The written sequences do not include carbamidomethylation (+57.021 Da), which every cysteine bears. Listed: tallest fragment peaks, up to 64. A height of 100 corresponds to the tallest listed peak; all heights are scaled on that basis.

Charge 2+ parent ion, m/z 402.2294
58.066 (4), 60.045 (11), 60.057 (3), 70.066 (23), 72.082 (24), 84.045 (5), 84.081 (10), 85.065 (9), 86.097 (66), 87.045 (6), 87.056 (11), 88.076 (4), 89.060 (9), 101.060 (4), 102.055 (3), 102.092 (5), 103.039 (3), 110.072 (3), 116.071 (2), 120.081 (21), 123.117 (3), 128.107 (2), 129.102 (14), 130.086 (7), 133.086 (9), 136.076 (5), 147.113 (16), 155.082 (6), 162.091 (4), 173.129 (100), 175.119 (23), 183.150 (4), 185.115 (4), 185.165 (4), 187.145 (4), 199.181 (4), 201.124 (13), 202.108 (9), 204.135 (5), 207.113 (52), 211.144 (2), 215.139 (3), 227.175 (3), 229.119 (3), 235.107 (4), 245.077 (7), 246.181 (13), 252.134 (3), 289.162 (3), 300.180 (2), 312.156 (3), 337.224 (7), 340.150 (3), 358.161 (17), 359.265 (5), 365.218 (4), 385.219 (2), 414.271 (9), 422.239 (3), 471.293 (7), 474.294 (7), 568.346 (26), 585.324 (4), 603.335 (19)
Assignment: TVEDLVK
ID confidence: 0.98
Mods: none | Calculated monoisotopic mass: 802.4436 Da | Explained intensity: 51% | Order not shown by the fragments: T1-V2
Peak identities: 72.08 [V immonium], 84.05 [E-H2O immonium], 84.08 [K-NH3 immonium], 86.10 [L/I immonium], 102.06 [E immonium], 129.10 [y1-H2O+], 130.09 [y1-NH3+], 147.11 [y1+], 173.13 [a2+], 201.12 [b2+], 229.12 [int(VE)], 245.08 [int(ED)], 246.18 [y2+], 312.16 [b3-H2O+], 340.15 [int(EDL-H2O)], 358.16 [int(EDL)], 359.27 [y3+], 474.29 [y4+], 585.32 [y5-H2O+], 603.34 [y5+]

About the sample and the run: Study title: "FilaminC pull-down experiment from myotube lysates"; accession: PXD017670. Species in the dataset: Homo sapiens and Mus musculus. Recorded for this sample: strain: C2 myotubes; material: myotube lysate pull-down eluate (gel band). Enzyme: trypsin. Tandem mass spectra were obtained on Q Exactive. The software merged each recognised isotope cluster into one peak at charge 1.